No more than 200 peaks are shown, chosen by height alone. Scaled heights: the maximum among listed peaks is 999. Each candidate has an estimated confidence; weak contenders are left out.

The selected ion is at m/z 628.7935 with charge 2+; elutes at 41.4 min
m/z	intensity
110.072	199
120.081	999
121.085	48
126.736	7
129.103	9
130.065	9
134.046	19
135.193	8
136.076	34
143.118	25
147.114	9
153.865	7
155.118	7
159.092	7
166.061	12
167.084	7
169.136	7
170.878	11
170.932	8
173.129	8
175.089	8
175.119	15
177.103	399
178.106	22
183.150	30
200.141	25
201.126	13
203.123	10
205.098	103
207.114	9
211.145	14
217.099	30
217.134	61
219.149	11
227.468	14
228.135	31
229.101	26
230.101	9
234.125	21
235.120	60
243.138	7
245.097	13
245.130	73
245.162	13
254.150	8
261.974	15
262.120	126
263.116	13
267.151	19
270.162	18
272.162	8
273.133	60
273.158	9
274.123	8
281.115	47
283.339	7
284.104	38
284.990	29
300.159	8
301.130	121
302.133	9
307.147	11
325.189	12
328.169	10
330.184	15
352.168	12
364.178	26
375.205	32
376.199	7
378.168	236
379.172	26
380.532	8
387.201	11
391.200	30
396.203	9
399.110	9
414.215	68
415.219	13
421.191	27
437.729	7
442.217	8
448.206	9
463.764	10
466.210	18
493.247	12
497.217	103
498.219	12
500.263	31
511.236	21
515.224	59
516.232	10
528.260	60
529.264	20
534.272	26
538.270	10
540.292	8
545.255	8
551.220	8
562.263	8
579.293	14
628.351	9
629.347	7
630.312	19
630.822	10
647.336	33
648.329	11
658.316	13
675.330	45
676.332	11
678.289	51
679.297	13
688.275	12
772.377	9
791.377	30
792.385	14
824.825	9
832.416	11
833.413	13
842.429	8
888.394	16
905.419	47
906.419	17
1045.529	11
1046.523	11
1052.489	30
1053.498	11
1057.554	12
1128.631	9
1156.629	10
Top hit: GFFNIYHPFD (confidence 0.99)
PTMs: none; Elemental formula: C63H77N13O15; Theoretical neutral mass: 1255.5662 Da; Matched intensity: 74%; Source protein: Triacylglycerol hydrolase DDHD2 (DDHD2, O94830); Residues: 532-541; Protein's organism: Homo sapiens; Peptide ends: one end was not made by the enzyme; Order taken from the database: G1-F2
Assigned peaks: 110.072 H immonium | 120.081 F immonium | 121.085 F immonium iso1 | 134.046 y1 | 136.076 Y immonium | 177.103 a2 | 178.106 a2 iso1 | 200.141 internal-NI-CO | 205.098 b2 | 217.134 internal-PF-CO | 228.135 internal-NI | 234.125 internal-FN-CO | 235.120 internal-HP | 245.130 internal-PF | 262.120 internal-FN | 281.115 y2 | 301.130 internal-YH | 302.133 internal-YH iso1 | 352.168 b3 | 375.205 internal-FNI | 378.168 y3 | 379.172 y3 iso1 | 391.200 internal-NIY | 414.215 internal-IYH | 415.219 internal-IYH iso1 | 466.210 b4 | 497.217 y4-H2O | 498.219 y4-H2O iso1 | 515.224 y4 | 516.232 y4 iso1 | 528.260 internal-NIYH | 529.264 internal-NIYH iso1 | 538.270 internal-FNIY | 545.255 internal-YHPF | 562.263 b5-NH3 | 579.293 b5 | 678.289 y5 | 679.297 y5 iso1 | 791.377 y6 | 792.385 y6 iso1 | 888.394 y7-NH3 | 905.419 y7 | 906.419 y7 iso1 | 1052.489 y8 | 1053.498 y8 iso1

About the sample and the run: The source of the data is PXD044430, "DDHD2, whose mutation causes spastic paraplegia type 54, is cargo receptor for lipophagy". This one is from Homo sapiens. Experimental condition: strain: 293T; material: cell lysate; genotype: FLAG-DDHD2 overexpression; treatment: oleic acid; extract: anti-FLAG immunoprecipitation. The peptides result from digestion with trypsin. These are HCD spectra acquired on Orbitrap Fusion Lumos.